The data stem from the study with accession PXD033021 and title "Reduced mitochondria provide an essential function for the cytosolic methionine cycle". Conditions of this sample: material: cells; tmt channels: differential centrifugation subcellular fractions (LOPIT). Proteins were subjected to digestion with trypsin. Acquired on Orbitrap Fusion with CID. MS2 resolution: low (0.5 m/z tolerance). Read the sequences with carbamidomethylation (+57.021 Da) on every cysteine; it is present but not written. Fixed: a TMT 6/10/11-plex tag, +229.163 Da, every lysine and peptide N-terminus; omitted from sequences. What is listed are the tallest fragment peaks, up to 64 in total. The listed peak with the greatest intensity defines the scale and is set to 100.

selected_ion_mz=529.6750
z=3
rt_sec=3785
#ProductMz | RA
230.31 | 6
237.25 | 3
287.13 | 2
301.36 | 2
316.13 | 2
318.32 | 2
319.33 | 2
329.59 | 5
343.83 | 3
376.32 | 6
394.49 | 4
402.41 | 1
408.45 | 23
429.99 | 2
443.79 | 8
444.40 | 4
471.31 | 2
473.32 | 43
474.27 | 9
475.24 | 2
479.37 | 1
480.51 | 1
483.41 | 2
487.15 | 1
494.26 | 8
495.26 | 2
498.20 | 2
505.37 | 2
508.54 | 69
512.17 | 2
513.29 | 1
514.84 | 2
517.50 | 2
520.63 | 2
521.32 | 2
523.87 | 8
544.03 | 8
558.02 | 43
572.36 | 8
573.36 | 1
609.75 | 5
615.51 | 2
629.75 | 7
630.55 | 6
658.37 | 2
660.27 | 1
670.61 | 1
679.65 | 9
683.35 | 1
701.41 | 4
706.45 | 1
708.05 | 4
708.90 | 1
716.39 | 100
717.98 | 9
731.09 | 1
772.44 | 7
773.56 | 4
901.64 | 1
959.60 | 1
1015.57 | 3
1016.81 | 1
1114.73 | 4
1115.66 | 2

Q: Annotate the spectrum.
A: 376.32 (y1), 473.32 (y2), 237.25 (y2 2+), 572.36 (y3), 701.41 (y4), 772.44 (y5), 343.83 (b2 2+), 408.45 (b3 2+), 443.79 (b4 2+), 1015.57 (b5), 508.54 (b5 2+), 1114.73 (b6), 558.02 (b6 2+), 474.27 (y2 isotope), 573.36 (y3 isotope), 773.56 (y5 isotope), 1115.66 (b6 isotope)

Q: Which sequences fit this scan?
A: VKEAEVPK
Posterior probability: 0.99

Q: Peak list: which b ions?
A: b2, b3, b4, b5 and b6.